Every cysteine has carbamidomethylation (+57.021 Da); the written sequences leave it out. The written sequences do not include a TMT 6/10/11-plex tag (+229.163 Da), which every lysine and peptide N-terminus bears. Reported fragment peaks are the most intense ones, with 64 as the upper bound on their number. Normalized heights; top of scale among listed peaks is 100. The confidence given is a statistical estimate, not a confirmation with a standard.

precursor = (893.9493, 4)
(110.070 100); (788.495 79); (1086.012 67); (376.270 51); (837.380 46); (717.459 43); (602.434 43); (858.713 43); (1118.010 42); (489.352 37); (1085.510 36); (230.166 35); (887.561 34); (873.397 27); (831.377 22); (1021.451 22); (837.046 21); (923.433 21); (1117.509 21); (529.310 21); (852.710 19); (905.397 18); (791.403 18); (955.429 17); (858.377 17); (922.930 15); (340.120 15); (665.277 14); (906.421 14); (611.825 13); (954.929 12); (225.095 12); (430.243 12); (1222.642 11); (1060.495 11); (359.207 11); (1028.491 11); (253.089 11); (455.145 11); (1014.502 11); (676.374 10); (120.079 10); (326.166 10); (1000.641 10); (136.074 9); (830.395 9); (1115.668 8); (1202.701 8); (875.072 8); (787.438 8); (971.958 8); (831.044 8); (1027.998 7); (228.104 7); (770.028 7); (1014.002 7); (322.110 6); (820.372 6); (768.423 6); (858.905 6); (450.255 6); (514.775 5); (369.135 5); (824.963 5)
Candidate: EAVFDDDM(+15.99)EQLRDVPIDHSDLVADLLK - confident
Modified residues: oxidation on M8 | Precursor mass error: -12.3 ppm | Share of listed intensity explained: 64% | Protein: CLIP-associating protein 1 (Clasp1, Q80TV8) | Location: 1280-1306 | Protein's organism: Mus musculus
Annotation:
(110.070 100) [imm. H]; (788.495 79) [y5+]; (1086.012 67) [unknown]; (376.270 51) [y1+]; (837.380 46) [unknown]; (717.459 43) [y4+]; (602.434 43) [y3+]; (858.713 43) [b20+++ iso1]; (1118.010 42) [b17++ iso1]; (489.352 37) [y2+]; (1085.510 36) [unknown]; (230.166 35) [whole tag]; (887.561 34) [y6+]; (873.397 27) [unknown]; (831.377 22) [unknown]; (1021.451 22) [b7+]; (837.046 21) [unknown]; (923.433 21) [unknown]; (1117.509 21) [b17++]; (529.310 21) [b3+]; (852.710 19) [unknown]; (905.397 18) [b13++]; (791.403 18) [b5+]; (955.429 17) [b14++ iso1]; (858.377 17) [b20+++]; (922.930 15) [unknown]; (340.120 15) [internal-DHS]; (665.277 14) [internal-PIDHSD]; (906.421 14) [b6+]; (611.825 13) [unknown]; (954.929 12) [b14++]; (225.095 12) [internal-HS]; (430.243 12) [b2+]; (1222.642 11) [unknown]; (1060.495 11) [unknown]; (359.207 11) [b1+]; (1028.491 11) [unknown]; (253.089 11) [internal-DH]; (455.145 11) [internal-DHSD]; (1014.502 11) [unknown]; (676.374 10) [b4+]; (120.079 10) [imm. F]; (326.166 10) [internal-PID]; (1000.641 10) [y7+]; (136.074 9) [unknown]; (830.395 9) [unknown]; (1115.668 8) [y8+]; (1202.701 8) [y9+]; (875.072 8) [unknown]; (787.438 8) [unknown]; (971.958 8) [unknown]; (831.044 8) [unknown]; (1027.998 7) [unknown]; (228.104 7) [unknown]; (770.028 7) [unknown]; (1014.002 7) [unknown]; (322.110 6) [internal-DHS-H2O]; (820.372 6) [unknown]; (768.423 6) [unknown]; (858.905 6) [unknown]; (450.255 6) [unknown]; (514.775 5) [unknown]; (369.135 5) [unknown]; (824.963 5) [unknown]

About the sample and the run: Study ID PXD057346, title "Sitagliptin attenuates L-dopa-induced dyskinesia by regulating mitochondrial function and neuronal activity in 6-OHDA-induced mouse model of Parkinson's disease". The sample was sourced from Mus musculus. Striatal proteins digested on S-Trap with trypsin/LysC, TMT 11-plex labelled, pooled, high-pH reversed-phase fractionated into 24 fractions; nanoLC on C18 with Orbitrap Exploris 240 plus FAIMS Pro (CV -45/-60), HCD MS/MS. Sample details: run type: fraction series; material: striatum; mixed conditions: vehicle + L-dopa and sitagliptin + L-dopa; fraction: fraction 09. Protease: trypsin. Data were collected with HCD fragmentation on Orbitrap Exploris 240.